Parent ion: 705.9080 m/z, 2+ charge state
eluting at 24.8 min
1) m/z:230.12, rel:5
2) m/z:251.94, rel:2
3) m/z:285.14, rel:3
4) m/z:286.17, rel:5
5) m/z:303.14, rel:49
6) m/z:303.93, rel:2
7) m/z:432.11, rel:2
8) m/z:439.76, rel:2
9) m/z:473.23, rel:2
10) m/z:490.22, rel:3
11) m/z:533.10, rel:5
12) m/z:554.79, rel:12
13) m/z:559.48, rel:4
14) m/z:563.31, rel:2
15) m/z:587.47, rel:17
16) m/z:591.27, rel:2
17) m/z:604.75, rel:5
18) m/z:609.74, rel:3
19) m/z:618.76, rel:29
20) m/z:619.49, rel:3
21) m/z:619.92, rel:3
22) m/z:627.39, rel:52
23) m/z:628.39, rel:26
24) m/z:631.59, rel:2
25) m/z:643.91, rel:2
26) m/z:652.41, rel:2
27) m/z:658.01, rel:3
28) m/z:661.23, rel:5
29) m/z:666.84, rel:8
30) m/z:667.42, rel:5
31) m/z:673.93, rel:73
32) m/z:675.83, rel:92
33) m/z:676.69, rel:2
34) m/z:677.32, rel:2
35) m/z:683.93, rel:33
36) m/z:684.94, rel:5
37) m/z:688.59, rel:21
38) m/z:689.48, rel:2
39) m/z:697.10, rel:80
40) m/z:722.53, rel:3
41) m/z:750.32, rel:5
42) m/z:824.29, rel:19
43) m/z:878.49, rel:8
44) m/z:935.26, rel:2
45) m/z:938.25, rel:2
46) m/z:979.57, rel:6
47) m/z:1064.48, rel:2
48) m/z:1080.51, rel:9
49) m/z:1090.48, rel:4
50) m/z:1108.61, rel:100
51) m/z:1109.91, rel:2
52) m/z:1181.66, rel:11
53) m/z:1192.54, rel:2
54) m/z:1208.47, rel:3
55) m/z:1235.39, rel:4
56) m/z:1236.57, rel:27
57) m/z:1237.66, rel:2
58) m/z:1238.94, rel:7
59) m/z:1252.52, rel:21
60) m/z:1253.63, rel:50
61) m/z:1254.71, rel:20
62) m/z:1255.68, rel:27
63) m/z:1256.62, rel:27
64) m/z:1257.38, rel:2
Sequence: (+229.16)-K(+229.16)YQTEQR
Assignment confidence: 99%
Modified residues: a TMT 6/10/11-plex tag on the N-terminus and a TMT 6/10/11-plex tag on K1
Intensity explained: 41%
Cleavages seen: 6 of 6
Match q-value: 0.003
Protein: BAR/IMD domain-containing adapter protein 2 (Baiap2, Q8BKX1)
Protein positions: 122-128
Residues the ladder does not order: none
Annotated peaks: 1108.61 = b5+, 697.10 = precursor-H2O++, 303.14 = y2+, 618.76 = b6++, 1236.57 = b6+, 824.29 = y6+, 587.47 = b1+, 554.79 = b5++, 878.49 = b3+, 979.57 = b4+, 286.17 = y2-NH3+, 533.10 = y4+, 661.23 = y5+, 750.32 = b2+, 559.48 = a1+, 285.14 = y2-H2O+, 722.53 = a2+, 1237.66 = b6+ isotope, 432.11 = y3+

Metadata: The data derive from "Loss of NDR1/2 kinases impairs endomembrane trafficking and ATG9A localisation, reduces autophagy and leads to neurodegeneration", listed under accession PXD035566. Biological source: Mus musculus. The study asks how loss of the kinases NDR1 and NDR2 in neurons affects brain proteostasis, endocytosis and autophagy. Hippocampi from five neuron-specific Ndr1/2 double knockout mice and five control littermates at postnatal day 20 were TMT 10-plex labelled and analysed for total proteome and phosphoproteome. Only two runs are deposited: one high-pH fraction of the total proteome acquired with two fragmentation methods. Conditions of this sample: strain: C57BL/6J background; material: hippocampus; time: postnatal day 20; extract: total proteome (phospho-enrichment flow-through), high-pH reversed-phase fraction; tmt mix: 5 control and 5 Ndr1/2 double knockout hippocampi; fraction: high-pH fraction 4. The digestion used trypsin. The instrument in this experiment was Orbitrap Eclipse; ions were fragmented by CID. Low-resolution MS/MS; allow 0.5 m/z on fragment masses.